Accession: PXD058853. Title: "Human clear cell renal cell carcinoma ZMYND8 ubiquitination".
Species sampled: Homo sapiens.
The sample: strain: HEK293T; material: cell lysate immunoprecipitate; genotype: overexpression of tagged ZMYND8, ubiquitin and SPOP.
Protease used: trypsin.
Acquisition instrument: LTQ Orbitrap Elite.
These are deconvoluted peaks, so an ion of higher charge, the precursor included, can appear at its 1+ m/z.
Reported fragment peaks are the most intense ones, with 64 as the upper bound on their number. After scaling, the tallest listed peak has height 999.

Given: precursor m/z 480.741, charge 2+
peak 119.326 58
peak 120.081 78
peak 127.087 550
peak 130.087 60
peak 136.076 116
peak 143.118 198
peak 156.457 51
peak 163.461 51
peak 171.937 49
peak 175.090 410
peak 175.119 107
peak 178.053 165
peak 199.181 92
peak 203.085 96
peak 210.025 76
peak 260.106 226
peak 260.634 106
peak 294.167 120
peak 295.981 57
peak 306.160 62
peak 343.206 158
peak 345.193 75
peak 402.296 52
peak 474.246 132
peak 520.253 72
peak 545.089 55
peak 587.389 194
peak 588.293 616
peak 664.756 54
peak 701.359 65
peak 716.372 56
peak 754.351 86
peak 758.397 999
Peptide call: AMGINMPAR (confidence 0.99)
Modifications: none | Monoisotopic mass: 959.4681 Da | Intensity explained: 51% | Bond coverage: 6 of 8 | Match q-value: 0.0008 | Protein's organism: Homo sapiens | Specificity: one end was not made by the enzyme | Stretches of unproven order: A1-M2, P7-A8
Explained peaks: {"175.12": "y1+", "343.21": "y3+", "474.25": "y4+", "588.29": "y5+", "758.40": "y7+", "203.09": "b2+", "260.11": "b3+", "175.09": "a2+"}